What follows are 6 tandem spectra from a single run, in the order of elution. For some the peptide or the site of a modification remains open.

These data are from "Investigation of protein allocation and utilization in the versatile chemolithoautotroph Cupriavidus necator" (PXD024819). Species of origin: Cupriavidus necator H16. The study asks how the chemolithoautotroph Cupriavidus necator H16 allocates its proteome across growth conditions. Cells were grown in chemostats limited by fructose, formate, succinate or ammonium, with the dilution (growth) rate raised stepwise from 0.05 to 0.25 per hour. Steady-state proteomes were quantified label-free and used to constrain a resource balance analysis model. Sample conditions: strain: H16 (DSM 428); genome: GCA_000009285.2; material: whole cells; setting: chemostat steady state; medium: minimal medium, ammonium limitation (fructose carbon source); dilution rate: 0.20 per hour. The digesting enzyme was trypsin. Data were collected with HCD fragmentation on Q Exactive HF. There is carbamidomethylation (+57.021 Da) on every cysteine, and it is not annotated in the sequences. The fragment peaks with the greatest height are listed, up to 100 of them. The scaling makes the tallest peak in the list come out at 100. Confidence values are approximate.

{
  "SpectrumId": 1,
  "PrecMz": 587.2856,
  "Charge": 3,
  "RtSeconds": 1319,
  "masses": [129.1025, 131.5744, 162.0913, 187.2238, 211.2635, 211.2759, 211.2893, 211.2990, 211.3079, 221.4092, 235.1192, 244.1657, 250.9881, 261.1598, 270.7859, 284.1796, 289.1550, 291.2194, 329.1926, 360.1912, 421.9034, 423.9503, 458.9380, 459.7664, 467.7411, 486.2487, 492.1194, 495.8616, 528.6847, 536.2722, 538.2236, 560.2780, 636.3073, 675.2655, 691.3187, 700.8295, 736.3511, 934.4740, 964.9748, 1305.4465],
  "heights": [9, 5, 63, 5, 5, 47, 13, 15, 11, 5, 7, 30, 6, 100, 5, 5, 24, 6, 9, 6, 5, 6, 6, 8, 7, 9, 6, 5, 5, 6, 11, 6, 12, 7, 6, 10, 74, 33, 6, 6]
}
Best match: (+26.02)-VYAEAEHPHEAQQPK - moderate, 70%
Measured neutral mass: 1758.835 Da
Peak assignments:
ion	m/z
y(2)	244.1657
y(8)	934.4740
y(8)^2	467.7411
y(9)^2	536.2722
y(11)^2	636.3073
y(12)^2	700.8295
y(13)^2	736.3511
b(2)	289.1550
b(3)	360.1912
b(5)	560.2780
y(1)-H2O	129.1025
a(2)	261.1598
int(HP)	235.1192
int(PHEAQQ)	691.3187

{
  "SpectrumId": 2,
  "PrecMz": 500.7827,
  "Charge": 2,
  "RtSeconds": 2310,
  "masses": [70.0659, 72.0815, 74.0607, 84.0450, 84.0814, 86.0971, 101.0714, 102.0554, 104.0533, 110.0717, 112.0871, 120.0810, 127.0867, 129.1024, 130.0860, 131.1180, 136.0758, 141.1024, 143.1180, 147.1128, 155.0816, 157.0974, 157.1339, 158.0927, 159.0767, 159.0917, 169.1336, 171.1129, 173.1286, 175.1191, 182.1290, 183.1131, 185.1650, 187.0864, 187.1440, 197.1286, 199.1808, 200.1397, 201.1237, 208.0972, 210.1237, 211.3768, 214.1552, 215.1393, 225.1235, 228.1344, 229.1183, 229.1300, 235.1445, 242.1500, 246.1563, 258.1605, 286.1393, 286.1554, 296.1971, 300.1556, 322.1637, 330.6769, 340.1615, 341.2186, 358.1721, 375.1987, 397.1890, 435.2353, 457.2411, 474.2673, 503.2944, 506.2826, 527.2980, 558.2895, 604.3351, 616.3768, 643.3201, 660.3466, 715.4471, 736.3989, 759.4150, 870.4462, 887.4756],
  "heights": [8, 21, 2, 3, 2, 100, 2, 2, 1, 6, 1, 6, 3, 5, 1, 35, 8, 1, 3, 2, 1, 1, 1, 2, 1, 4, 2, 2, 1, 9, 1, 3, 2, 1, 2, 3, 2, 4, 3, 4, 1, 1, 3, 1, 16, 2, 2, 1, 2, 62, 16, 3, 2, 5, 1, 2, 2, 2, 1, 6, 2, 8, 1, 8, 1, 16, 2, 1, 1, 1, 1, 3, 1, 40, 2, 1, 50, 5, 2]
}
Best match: LQVWVEAR - very high, 99%
Monoisotopic mass: 999.5502 Da
Organism: Cupriavidus necator
Measured neutral mass: 999.551 Da
Peak assignments:
ion	m/z
y(1)	175.1191
y(2)	246.1563
y(3)	375.1987
y(4)	474.2673
y(5)	660.3466
y(5)^2	330.6769
y(6)	759.4150
y(7)	887.4756
b(2)	242.1500
b(3)	341.2186
b(4)	527.2980
y(1)-NH3	158.0927
y(2)-NH3	229.1300
y(3)-NH3	358.1721
y(4)-NH3	457.2411
y(5)-NH3	643.3201
y(5)-NH3^2	322.1637
y(7)-NH3	870.4462
y(7)-H2O^2	435.2353
b(2)-NH3	225.1235
a(2)	214.1552
int(QV-CO)	200.1397
int(VE-CO)	201.1237
int(QV)	228.1344
int(VE)	229.1183
int(VW-CO)	258.1605
int(VW)	286.1554
int(VEA)	300.1556
imm(V)	72.0815
imm(E-H2O)	84.0450
imm(L/I)	86.0971
imm(Q)	101.0714
imm(E)	102.0554
imm(R-NH3)	112.0871
imm(W)	159.0917

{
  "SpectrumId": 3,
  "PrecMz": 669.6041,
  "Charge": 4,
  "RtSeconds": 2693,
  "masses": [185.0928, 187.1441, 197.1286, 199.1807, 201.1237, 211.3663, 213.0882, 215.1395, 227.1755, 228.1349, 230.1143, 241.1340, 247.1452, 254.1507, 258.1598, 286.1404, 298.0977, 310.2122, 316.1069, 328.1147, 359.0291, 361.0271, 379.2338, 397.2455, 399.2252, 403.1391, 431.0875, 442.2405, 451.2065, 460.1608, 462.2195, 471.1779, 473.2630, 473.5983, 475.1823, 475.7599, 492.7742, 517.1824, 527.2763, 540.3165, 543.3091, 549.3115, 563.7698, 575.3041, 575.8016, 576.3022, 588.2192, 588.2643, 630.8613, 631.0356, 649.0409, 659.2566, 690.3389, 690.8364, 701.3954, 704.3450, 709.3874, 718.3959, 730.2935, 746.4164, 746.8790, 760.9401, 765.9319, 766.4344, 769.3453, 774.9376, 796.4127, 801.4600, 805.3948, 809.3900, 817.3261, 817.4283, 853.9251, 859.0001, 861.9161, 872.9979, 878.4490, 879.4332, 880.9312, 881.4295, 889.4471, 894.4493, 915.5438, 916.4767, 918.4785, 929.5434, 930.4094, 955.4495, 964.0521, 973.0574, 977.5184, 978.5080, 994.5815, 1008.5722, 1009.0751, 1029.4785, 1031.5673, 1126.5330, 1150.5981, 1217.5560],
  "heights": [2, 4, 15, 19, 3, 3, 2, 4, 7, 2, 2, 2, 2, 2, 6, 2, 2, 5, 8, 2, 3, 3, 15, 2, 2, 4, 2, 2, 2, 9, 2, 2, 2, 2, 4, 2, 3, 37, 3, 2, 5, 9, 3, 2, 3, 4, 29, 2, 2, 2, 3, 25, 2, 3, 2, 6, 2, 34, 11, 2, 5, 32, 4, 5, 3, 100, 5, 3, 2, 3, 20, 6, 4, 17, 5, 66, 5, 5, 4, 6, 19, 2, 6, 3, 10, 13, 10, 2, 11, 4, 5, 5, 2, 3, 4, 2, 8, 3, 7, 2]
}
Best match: RALAMPTSRPPSIGIPVISAAAGGSCH via the M+1 peak - very high, 99%
Monoisotopic mass: 2673.3843 Da
Organism: Cupriavidus necator
Measured neutral mass: 2674.387 Da (M+1 peak)
Peak assignments:
ion	m/z
y(2)	316.1069
y(3)	403.1391
y(4)	460.1608
y(5)	517.1824
y(6)	588.2192
y(7)	659.2566
y(8)	730.2935
y(9)	817.3261
y(10)	930.4094
y(11)	1029.4785
y(12)	1126.5330
y(12)^2	563.7698
b(5)	543.3091
b(9)^2	492.7742
b(14)^2	718.3959
b(15)^2	774.9376
b(16)^3	549.3115
b(17)^2	872.9979
b(18)^2	929.5434
b(19)^2	973.0574
b(19)^3	649.0409
b(20)^2	1008.5722
y(2)-H2O	298.0977
b(14)-H2O^2	709.3874
b(15)-H2O^2	765.9319
b(19)-H2O^2	964.0521
int(PS)	185.0928
int(PV)	197.1286
int(SI)	201.1237
int(SAA)	230.1143
int(PTS)	286.1404
int(IPV)	310.2122
int(PVIS)	397.2455
int(PTSR)	442.2405
b(15)-H2O^2 isotope	766.4344
b(20)^2 isotope	1009.0751

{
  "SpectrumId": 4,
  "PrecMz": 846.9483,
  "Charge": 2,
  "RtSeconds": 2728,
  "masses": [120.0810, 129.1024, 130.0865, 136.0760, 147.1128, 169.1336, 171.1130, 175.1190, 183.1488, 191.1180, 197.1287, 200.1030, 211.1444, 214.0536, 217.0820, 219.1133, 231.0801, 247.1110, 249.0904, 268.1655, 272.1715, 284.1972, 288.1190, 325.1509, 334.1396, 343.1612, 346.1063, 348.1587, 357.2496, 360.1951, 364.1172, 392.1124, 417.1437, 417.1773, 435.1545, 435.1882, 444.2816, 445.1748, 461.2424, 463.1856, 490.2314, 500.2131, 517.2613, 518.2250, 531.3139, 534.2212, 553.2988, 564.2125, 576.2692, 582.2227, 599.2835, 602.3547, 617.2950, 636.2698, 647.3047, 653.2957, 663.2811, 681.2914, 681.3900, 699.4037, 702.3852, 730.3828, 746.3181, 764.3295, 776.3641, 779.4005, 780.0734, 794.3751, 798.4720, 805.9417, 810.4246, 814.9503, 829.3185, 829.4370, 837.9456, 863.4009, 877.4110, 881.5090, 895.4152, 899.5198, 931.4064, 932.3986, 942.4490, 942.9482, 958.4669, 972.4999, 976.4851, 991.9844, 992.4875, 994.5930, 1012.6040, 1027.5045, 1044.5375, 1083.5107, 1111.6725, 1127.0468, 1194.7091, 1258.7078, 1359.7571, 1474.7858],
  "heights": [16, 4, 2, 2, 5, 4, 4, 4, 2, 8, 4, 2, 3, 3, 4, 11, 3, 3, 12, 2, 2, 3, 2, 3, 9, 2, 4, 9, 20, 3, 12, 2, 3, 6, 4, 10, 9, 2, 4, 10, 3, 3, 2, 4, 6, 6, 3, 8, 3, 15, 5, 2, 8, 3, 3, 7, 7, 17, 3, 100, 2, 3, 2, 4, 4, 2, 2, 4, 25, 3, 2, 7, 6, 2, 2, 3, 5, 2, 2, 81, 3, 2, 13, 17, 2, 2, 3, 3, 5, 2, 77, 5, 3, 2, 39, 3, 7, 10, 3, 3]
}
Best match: FADTM(+15.99)VITVPASSPIK - very high, 99%
Monoisotopic mass: 1691.8804 Da
Organism: Cupriavidus necator
Measured neutral mass: 1691.882 Da
Peak assignments:
ion	m/z
y(1)	147.1128
y(3)	357.2496
y(4)	444.2816
y(5)	531.3139
y(6)	602.3547
y(7)	699.4037
y(8)	798.4720
y(9)	899.5198
y(10)	1012.6040
y(11)	1111.6725
y(12)	1258.7078
y(13)	1359.7571
y(14)	1474.7858
b(2)	219.1133
b(3)	334.1396
b(4)	435.1882
b(5)	582.2227
b(6)	681.2914
b(7)	794.3751
b(8)	895.4152
y(1)-H2O	129.1024
y(1)-NH3	130.0865
y(7)-H2O	681.3900
y(9)-H2O	881.5090
y(10)-H2O	994.5930
y(12)-CH4SO	1194.7091
b(4)-H2O	417.1773
b(5)-CH4SO	518.2250
b(5)-H2O	564.2125
b(6)-CH4SO	617.2950
b(6)-H2O	663.2811
b(7)-H2O	776.3641
b(8)-H2O	877.4110
b(9)-H2O	976.4851
a(2)	191.1180
a(6)	653.2957
parent-CH4SO^2	814.9503
parent-H2O^2	837.9456
int(VP-CO)	169.1336
int(PI-CO)	183.1488
int(VP)	197.1287
int(PI)	211.1444
int(DT)	217.0820
int(TM(+15.99)-H2O)	231.0801
int(M(+15.99)V)	247.1110
int(TM(+15.99))	249.0904
int(VPA)	268.1655
int(ADT)	288.1190
int(PASS)	343.1612
int(DTM(+15.99)-H2O)	346.1063
int(TM(+15.99)V)	348.1587
int(M(+15.99)VI)	360.1951
int(DTM(+15.99))	364.1172
int(ADTM(+15.99))	435.1545
int(TM(+15.99)VI)	461.2424
int(DTM(+15.99)V)	463.1856
int(PASSPI)	553.2988
imm(F)	120.0810

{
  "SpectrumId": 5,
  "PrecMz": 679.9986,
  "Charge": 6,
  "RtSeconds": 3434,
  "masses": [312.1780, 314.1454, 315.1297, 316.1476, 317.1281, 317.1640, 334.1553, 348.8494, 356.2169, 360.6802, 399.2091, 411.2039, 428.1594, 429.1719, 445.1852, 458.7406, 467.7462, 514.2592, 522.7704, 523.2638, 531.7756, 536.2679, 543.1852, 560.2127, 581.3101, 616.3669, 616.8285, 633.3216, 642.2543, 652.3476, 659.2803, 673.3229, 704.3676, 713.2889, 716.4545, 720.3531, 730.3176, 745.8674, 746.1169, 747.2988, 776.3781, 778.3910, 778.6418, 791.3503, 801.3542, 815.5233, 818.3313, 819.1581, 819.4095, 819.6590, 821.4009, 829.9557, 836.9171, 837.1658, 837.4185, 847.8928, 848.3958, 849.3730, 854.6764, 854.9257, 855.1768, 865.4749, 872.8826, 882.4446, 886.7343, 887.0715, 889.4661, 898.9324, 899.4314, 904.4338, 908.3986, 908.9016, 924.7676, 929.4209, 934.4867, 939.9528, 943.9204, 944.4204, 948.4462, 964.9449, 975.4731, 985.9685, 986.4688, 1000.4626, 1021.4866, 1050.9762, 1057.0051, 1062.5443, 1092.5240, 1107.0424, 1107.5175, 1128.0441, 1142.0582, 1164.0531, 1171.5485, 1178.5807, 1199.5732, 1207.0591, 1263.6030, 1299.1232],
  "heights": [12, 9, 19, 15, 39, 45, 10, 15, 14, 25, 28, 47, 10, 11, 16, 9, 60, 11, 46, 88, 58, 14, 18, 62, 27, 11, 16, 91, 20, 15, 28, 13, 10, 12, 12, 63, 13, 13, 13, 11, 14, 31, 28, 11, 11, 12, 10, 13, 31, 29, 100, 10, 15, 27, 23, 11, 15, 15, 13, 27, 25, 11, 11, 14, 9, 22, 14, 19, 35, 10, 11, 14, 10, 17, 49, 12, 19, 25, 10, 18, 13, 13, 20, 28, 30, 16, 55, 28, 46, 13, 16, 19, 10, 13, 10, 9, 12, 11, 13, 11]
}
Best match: MNAQDVAAYLQSHPEFFEEHAELLAAVQLTSPHSHR via the M+1 peak - very high, 98%
Monoisotopic mass: 4072.9490 Da
Organism: Cupriavidus necator
Measured neutral mass: 4073.948 Da (M+1 peak)
Peak assignments:
ion	m/z
y(2)	312.1780
y(3)	399.2091
y(4)	536.2679
y(5)	633.3216
y(5)^2	317.1640
y(6)	720.3531
y(6)^2	360.6802
y(7)	821.4009
y(7)^2	411.2039
y(8)	934.4867
y(8)^2	467.7462
y(9)	1062.5443
y(9)^2	531.7756
y(10)^2	581.3101
y(11)^2	616.8285
y(12)^2	652.3476
y(15)^2	829.9557
y(16)^2	865.4749
y(23)^3	882.4446
b(3)	317.1281
b(4)	445.1852
b(5)	560.2127
b(6)	659.2803
b(7)	730.3176
b(8)	801.3542
b(23)^3	886.7343
y(8)-H2O^2	458.7406
y(9)-H2O^2	522.7704
y(9)-NH3^2	523.2638
b(4)-NH3	428.1594
b(5)-NH3	543.1852
b(6)-NH3	642.2543
b(7)-NH3	713.2889
int(NAQ)	314.1454
int(AQD)	315.1297
int(ELL)	356.2169
int(NAQD)	429.1719
b(23)^3 isotope	887.0715

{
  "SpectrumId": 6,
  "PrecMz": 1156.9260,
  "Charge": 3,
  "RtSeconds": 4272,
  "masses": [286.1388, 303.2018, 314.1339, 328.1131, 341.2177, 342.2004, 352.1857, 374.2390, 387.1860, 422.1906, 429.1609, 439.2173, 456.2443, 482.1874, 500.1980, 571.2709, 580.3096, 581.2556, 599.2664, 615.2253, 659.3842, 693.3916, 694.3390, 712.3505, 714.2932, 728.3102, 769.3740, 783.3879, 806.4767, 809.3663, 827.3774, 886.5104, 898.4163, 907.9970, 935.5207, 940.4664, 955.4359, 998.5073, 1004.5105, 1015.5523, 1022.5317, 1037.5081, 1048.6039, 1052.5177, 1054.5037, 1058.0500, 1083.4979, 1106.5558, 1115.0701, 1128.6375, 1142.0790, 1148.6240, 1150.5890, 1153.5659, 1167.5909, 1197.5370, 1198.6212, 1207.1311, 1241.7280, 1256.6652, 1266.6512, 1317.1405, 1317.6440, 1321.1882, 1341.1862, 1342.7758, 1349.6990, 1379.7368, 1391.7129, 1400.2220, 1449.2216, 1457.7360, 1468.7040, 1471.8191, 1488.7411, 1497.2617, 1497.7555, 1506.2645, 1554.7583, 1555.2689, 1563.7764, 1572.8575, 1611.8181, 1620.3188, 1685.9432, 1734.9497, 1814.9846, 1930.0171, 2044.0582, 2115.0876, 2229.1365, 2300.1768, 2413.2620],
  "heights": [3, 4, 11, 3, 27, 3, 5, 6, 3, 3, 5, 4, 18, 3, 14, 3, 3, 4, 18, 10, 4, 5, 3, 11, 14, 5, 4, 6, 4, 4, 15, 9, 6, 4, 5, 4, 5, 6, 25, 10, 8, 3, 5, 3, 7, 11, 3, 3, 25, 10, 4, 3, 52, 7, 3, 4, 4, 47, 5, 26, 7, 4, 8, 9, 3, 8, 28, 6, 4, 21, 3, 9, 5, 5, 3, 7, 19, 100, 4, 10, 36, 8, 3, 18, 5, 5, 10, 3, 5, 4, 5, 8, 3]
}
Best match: NIIDPDTGEVIANANDELTETLLENLREAGVK via the M+2 peak - very high, 99%
Monoisotopic mass: 3465.7475 Da
Organism: Cupriavidus necator
Measured neutral mass: 3467.756 Da (M+2 peak)
Peak assignments:
ion	m/z
y(3)	303.2018
y(4)	374.2390
y(6)	659.3842
y(8)	886.5104
y(9)	1015.5523
y(10)	1128.6375
y(11)	1241.7280
y(12)	1342.7758
y(13)	1471.8191
y(14)	1572.8575
y(15)	1685.9432
y(16)	1814.9846
y(16)^2	907.9970
y(17)	1930.0171
y(18)	2044.0582
y(18)^2	1022.5317
y(19)	2115.0876
y(19)^2	1058.0500
y(20)	2229.1365
y(20)^2	1115.0701
y(21)	2300.1768
y(21)^2	1150.5890
y(22)	2413.2620
y(22)^2	1207.1311
y(23)^2	1256.6652
y(24)^2	1321.1882
y(25)^2	1349.6990
y(26)^2	1400.2220
y(27)^2	1457.7360
y(28)^2	1506.2645
y(29)^2	1563.7764
y(30)^2	1620.3188
b(3)	341.2177
b(4)	456.2443
b(7)	769.3740
b(9)	955.4359
b(10)	1054.5037
b(11)	1167.5909
y(20)-NH3^2	1106.5558
y(21)-NH3^2	1142.0790
y(22)-NH3^2	1198.6212
y(25)-NH3^2	1341.1862
y(26)-NH3^2	1391.7129
y(27)-NH3^2	1449.2216
y(28)-H2O^2	1497.2617
y(28)-NH3^2	1497.7555
y(29)-H2O^2	1554.7583
y(29)-NH3^2	1555.2689
y(30)-NH3^2	1611.8181
b(4)-NH3	439.2173
b(8)-NH3	809.3663
int(GEV)	286.1388
int(PDT)	314.1339
int(DPD)	328.1131
int(IID)	342.2004
int(TGEV)	387.1860
int(DPDT)	429.1609
int(PDTGE)	500.1980
int(PDTGEV)	599.2664